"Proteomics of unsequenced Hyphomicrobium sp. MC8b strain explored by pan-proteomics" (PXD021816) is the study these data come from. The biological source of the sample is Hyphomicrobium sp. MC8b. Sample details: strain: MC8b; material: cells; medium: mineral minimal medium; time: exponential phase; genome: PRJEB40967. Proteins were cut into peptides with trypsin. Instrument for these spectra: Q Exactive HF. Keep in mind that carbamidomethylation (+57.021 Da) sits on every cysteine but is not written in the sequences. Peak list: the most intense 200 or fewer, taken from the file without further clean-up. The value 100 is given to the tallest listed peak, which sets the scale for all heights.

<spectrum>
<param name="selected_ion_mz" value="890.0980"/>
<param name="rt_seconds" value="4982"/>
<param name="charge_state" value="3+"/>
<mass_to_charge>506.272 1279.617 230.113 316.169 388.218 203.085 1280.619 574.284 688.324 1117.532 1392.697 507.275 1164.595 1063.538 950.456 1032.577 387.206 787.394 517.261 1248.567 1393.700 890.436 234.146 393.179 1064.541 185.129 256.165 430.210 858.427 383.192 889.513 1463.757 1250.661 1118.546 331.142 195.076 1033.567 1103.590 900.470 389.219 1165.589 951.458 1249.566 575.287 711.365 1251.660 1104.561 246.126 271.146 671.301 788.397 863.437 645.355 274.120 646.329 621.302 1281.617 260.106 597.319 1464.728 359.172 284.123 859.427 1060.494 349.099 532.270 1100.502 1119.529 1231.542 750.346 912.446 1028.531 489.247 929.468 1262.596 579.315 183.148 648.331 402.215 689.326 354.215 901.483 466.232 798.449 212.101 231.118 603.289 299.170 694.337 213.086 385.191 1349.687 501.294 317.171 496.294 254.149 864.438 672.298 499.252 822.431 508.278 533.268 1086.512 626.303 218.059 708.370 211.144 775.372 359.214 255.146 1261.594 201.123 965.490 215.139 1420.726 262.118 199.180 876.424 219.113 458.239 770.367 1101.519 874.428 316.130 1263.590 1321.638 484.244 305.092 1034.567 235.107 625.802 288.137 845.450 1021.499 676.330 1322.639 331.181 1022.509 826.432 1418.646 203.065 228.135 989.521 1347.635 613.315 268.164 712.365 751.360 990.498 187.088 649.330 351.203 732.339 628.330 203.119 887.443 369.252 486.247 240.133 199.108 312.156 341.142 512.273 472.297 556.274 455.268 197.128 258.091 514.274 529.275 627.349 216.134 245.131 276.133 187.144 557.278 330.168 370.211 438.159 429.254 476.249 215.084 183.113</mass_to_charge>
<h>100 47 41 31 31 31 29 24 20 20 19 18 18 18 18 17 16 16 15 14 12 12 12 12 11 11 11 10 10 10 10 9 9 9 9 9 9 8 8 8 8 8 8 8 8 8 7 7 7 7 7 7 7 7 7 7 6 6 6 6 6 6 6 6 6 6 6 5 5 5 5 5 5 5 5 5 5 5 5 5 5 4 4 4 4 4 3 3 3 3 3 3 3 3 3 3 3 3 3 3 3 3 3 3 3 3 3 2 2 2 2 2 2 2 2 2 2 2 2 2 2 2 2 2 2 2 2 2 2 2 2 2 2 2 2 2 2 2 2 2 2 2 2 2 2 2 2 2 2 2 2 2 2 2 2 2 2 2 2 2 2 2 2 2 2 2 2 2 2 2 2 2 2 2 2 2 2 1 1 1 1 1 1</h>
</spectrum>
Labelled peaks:
234.15: y2 +SK
517.26: y5 +PGE
574.28: y6 +G
688.32: y7 +N
787.39: y8 +V
900.47: y9 +I
1060.49: y10 +C
1117.53: y11 +G
1248.57: y12 +M
1347.64: y13 +V
230.11: b2 +TQ
393.18: b3 +Y
646.33: b6 +PGV
775.37: b7 +E
876.42: b8 +T
1321.64: b12
1420.73: b13 +V
216.13: y2-18
499.25: y5-18
556.27: y6-18
671.30: y7-17
770.37: y8-17
385.19: y8-18^2
1100.50: y11-17
1231.54: y12-17
212.10: b2-18
213.09: b2-17
1086.51: b10-17
254.15: internal PGV
284.12: internal PGE
288.14: internal VMG
312.16: internal VET-18
330.17: internal VET
331.14: internal GCI
349.10: internal MGC
383.19: internal PGVE
476.25: internal TLNF
484.24: internal PGVET
231.12: b2 13C
575.29: y6 13C
689.33: y7 13C
788.40: y8 13C
1118.55: y11 13C
1249.57: y12 13C
1322.64: b12 13C
ID: TQYPGVETLNFAVMGCIVNGPGESK (confident, 99%)
Modified residues: only the fixed ones; Calculated monoisotopic mass: 2667.2673 Da; Precursor error: +1.8 ppm; Bond coverage: 15 of 24; Precursor neutral mass: 2667.272 Da; Order not shown by the fragments: T1-Q2, P4-V6, L9-A12, P21-E23, S24-K25
Apparently also in the isolation window: AGMVAVFAPLGTYIPGSK (2+), giving b3 260.11, b4 359.17, y4 388.22, b5 430.21, y8 822.43, y10 1032.58